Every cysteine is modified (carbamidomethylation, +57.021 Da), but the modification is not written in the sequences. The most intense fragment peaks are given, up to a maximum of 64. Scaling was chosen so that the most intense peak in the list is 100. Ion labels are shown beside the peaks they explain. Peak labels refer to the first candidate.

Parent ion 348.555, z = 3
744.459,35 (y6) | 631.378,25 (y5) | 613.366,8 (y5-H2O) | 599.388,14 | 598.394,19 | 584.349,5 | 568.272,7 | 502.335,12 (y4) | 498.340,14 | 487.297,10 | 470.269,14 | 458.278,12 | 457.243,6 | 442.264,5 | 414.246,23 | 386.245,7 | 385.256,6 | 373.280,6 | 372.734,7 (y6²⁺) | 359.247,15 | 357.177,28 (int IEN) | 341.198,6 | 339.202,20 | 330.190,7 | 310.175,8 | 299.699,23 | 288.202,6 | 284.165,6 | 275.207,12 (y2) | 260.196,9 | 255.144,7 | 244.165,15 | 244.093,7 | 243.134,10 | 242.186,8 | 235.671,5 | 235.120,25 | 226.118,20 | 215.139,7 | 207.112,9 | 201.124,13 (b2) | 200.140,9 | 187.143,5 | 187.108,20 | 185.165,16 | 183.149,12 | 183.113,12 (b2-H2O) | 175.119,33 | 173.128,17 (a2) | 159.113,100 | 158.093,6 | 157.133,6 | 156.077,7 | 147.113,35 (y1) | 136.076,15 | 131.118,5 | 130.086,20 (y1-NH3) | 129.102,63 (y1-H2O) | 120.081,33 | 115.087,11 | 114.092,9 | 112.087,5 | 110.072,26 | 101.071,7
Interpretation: ISVIENLKK [0.99]
Theoretical neutral mass: 1042.6386 Da
Explained intensity: 30%
Cleavages seen: 6 of 8
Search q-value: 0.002
Measured neutral mass: 1042.643 Da
Stretches of unproven order: I1-S2, N6-L7

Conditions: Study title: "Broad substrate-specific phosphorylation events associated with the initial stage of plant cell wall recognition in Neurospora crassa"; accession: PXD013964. Taxonomy: Neurospora crassa. Conditions of this sample: strain: FGSC 2489; genotype: wild type; medium: Vogel's salts, pre-grown on 2% sucrose; treatment: glucomannodextrins; dose: 2 mM; time: 2 minute. The proteins had been digested by trypsin. Instrument used: Q Exactive.